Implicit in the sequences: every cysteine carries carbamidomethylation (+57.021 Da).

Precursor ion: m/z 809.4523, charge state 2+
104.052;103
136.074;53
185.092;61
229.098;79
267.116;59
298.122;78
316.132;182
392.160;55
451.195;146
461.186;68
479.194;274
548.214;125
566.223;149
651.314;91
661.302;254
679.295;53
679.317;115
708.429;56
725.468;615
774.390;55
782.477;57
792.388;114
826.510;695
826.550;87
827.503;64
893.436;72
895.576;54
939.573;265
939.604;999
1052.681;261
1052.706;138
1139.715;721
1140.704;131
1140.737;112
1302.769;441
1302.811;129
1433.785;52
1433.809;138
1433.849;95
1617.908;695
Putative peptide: SPMYSIITPNILRL
Confidence: very strong, 99%
Modified residues: none; Elemental formula: C74H124N18O20S; Share of listed intensity explained: 82%; Bonds covered: 7 of 13; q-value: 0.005; Protein: Complement C3 (C3, P01024); Position in protein: 23-36; Species: Homo sapiens; Measured neutral mass: 1616.890 Da
Assignments: 104.052 (immonium M), 136.074 (immonium Y), 185.092 (b(2)), 229.098 (internal PM), 298.122 (b(3)-H2O), 316.132 (b(3)), 392.160 (internal PMY), 461.186 (b(4)-H2O), 479.194 (b(4)), 548.214 (b(5)-H2O), 566.223 (b(5)), 651.314 (a(6)), 661.302 (b(6)-H2O), 679.317 (b(6)), 708.429 (y(6)-NH3), 725.468 (y(6)), 774.390 (b(7)-H2O), 792.388 (b(7)), 826.510 (y(7)), 893.436 (b(8)), 939.604 (y(8)), 1052.681 (y(9)), 1139.715 (y(10)), 1302.769 (y(11)), 1433.809 (y(12)), 1617.908 (precursor)

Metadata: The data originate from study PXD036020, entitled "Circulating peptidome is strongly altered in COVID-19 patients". Species: Homo sapiens. The sample: material: citrate plasma; extract: peptides (anion exchange enrichment, C18 SPE); clinical group: SARS-CoV-2 negative control. The samples were not digested with a protease. Spectrometer: Q Exactive Plus.